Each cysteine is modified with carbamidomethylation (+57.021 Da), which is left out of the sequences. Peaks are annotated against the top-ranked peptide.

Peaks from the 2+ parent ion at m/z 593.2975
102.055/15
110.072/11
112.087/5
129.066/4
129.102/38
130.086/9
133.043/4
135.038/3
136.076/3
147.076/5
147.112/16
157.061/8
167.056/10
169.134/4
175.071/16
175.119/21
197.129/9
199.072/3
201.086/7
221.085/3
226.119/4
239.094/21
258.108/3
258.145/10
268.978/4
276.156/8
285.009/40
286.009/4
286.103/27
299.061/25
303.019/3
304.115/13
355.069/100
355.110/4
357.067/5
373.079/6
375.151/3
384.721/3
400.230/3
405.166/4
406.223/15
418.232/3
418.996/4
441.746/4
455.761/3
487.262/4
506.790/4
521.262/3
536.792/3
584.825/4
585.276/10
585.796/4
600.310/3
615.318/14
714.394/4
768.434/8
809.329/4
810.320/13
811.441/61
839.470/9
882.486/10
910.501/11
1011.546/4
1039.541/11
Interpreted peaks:
m/z 175.119: y1+
m/z 400.230: y3+
m/z 487.262: y4+
m/z 615.318: y5+
m/z 714.394: y6+
m/z 811.441: y7+
m/z 406.223: y7++
m/z 882.486: y8+
m/z 441.746: y8++
m/z 175.071: b2+
m/z 304.115: b3+
m/z 375.151: b4+
m/z 157.061: b2-H2O+
m/z 286.103: b3-H2O+
m/z 147.076: a2+
m/z 102.055: imm. E
m/z 112.087: imm. R-NH3
Call: SSEAPVQSPQR (confidence 99%)
Precursor mass error: +1.6 ppm | Matched intensity: 33% | Bonds covered: 8 of 10 | Taxon: Homo sapiens | Neutral mass: 1184.580 Da | Residues the ladder does not order: P9-Q10

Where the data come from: The sample was taken from Homo sapiens. The sample: strain: primary erythroid progenitor (CFU-E) cells; material: whole cell lysate; clinical group: healthy donor; treatment: unstimulated, growth factor deprived; method: label-free LC-MS/MS, Q Exactive. Digestion protease: trypsin. Fragmentation was carried out by HCD.